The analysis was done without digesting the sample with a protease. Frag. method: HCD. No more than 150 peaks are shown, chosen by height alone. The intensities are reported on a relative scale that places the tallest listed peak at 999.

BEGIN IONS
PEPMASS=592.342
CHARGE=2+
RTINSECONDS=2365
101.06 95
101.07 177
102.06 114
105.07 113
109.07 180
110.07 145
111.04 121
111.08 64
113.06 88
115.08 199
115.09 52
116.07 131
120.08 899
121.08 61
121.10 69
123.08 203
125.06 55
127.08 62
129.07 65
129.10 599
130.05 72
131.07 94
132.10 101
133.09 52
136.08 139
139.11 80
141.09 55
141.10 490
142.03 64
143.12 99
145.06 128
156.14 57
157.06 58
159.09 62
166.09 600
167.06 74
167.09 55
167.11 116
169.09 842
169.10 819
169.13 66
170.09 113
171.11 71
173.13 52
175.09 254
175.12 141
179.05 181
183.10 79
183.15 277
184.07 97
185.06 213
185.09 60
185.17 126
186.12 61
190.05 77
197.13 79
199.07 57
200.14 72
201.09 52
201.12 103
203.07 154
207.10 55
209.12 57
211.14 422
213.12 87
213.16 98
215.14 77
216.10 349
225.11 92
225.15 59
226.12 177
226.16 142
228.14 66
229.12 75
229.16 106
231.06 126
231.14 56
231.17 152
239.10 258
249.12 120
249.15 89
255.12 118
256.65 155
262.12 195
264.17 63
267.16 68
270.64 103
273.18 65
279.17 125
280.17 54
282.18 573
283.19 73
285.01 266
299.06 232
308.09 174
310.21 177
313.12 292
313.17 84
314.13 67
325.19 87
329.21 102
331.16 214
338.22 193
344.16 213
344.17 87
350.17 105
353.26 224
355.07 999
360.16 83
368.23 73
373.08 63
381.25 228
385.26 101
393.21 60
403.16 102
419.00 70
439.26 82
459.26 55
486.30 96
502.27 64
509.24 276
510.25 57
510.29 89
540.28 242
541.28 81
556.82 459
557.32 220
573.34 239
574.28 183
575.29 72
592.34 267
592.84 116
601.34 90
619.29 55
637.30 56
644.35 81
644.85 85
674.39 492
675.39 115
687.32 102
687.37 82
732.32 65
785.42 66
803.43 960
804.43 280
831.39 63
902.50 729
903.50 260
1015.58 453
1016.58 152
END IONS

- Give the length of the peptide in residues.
  11 amino acid residues.

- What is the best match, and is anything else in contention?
  APLVETSTPLR (0.99)

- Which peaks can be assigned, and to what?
  102.06 immonium E
141.10 a2
169.10 b2
175.12 y1
264.17 b3-H2O
282.18 b3
283.19 b3 iso1
310.21 int PLV
353.26 a4
368.23 y3-NH3
381.25 b4
385.26 y3
393.21 y7-H2O++
439.26 int PLVE
486.30 y4
510.29 b5
556.82 y10++
557.32 y10++ iso1
573.34 y5
592.34 prec++
592.84 prec++ iso1
674.39 y6
675.39 y6 iso1
785.42 y7-H2O
803.43 y7
804.43 y7 iso1
902.50 y8
903.50 y8 iso1
1015.58 y9
1016.58 y9 iso1

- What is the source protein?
  ProSAAS (Pcsk1n, Q9QXV0), residues 48 to 58.

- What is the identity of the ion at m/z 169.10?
  Peak m/z 169.10 -> b2: the first 2 residues (AP), charge 1+.

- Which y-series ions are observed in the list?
  y1, y3, y4, y5, y6, y7, y8, y9 and y10.